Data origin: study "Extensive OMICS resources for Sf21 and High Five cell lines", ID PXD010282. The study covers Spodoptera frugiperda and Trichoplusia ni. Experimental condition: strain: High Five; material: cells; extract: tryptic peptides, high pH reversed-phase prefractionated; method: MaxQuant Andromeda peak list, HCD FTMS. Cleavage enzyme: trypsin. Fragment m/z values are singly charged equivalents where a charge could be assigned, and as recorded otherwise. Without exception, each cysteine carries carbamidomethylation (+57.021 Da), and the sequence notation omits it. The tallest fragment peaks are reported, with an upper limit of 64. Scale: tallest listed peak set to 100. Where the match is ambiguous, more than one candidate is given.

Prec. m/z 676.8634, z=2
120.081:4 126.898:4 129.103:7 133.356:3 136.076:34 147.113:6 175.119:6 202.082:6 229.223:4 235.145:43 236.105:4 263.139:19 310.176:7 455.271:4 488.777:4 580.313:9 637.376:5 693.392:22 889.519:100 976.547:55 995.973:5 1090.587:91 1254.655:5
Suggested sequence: VYNSPVLYLER, very strong, 99%
Mods: none; Chemical formula: C63H97N15O18; Calculated monoisotopic mass: 1351.7136 Da; Precursor mass error: -1.0 ppm; Explained intensity: 87%; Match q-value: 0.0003; Neutral mass: 1351.712 Da; Order not shown by the fragments: V1-Y2, P5-V6, Y8-E10
Peak identities: 175.119 [y1+]; 580.313 [y4+]; 693.392 [y5+]; 889.519 [y7+]; 976.547 [y8+]; 488.777 [y8++]; 1090.587 [y9+]; 263.139 [b2+]; 235.145 [a2+]; 202.082 [int. NS]; 136.076 [Y immonium]